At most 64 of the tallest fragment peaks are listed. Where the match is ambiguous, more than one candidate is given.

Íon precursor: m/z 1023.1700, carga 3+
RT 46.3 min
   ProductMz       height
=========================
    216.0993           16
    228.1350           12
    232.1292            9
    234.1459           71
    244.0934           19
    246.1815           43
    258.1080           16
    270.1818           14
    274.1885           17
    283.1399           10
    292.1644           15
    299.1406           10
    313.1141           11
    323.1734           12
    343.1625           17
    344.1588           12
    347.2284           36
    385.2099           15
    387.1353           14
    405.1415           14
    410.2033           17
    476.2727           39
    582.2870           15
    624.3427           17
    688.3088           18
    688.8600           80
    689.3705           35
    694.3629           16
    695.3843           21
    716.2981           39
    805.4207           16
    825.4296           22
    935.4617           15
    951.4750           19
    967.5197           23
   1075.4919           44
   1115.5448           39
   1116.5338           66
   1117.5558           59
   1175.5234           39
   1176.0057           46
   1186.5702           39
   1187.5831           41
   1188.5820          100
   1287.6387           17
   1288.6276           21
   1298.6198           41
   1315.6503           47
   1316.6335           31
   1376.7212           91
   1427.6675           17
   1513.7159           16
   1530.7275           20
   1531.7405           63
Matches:
1. VSGDYGHPVYIVQEM(+15.99)PPQSPANIYYKV | probable, 90%
Modified residues: oxidation on M15
Theoretical neutral mass: 3066.4797 Da
Explained intensity: 32%
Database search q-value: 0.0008
Observed mass: 3066.488 Da
Order not shown by the fragments: V1-H7, P8-Y10, Q13-M15, P16-S19, P20-Y25, K26-V27
Marked peaks: 246.18 = y(2) | 283.14 = int(PAN) | 323.17 = int(PPQ) | 387.14 = int(QEM(+15.99)-H2O) | 405.14 = int(QEM(+15.99)) | 410.20 = int(PPQS) | 688.31 = a(7) | 688.86 = y(12)^2+ | 716.30 = b(7) | 967.52 = y(8) | 1075.49 = b(10) | 1188.58 = b(11) | 1287.64 = b(12) | 1376.72 = y(12)

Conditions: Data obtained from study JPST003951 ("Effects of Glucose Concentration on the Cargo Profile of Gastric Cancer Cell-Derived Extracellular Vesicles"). Source species: Mus musculus. Cleavage enzyme: trypsin. Spectra from Q Exactive.